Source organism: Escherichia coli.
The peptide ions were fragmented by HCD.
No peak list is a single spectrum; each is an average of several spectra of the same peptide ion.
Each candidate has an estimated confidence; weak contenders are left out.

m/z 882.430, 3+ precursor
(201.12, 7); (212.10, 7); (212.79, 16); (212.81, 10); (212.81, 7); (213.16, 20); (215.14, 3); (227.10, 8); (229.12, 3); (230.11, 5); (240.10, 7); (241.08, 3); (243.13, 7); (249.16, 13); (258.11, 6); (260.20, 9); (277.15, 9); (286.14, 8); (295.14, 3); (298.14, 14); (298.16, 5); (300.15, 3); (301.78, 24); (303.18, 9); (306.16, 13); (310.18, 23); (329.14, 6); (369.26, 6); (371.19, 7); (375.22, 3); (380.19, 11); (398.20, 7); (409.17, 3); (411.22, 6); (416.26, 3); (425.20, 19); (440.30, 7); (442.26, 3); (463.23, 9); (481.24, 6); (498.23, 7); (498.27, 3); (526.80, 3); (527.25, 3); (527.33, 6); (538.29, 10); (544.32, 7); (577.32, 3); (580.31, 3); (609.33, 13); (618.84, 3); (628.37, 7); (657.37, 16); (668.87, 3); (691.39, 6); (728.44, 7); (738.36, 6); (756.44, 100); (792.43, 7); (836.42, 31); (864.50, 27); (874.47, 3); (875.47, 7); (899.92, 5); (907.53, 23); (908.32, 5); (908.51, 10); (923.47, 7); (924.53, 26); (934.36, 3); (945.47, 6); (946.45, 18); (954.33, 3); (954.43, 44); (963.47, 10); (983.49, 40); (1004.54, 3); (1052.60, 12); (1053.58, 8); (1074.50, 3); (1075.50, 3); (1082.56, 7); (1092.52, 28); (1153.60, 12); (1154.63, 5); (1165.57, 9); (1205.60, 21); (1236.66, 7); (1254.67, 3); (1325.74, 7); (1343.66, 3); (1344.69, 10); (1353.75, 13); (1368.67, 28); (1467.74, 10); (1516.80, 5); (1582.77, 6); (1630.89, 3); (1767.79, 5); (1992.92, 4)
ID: VIAS(ph)TQPAQTTVYLEQPEAIDYK, about even; alternatively VIAST(ph)QPAQTTVYLEQPEAIDYK, about even
The fragments leave the site open.
Species: Escherichia coli
Annotation under the best match: [(213.16, "b2+"), (298.14, "internal PEA"), (300.15, "internal AID"), (310.18, "y2+"), (371.19, "internal LEQ"), (398.20, "internal TQPA"), (411.22, "internal PEAI"), (425.20, "y3+"), (538.29, "y4+"), (609.33, "y5+"), (738.36, "y6+"), (945.47, "y8-H2O+"), (946.45, "y8-NH3+"), (963.47, "y8+"), (983.49, "y17++"), (1074.50, "y9-H2O+"), (1075.50, "y9-NH3+"), (1092.52, "y9+"), (1205.60, "y10+"), (1368.67, "y11+"), (1467.74, "y12+")]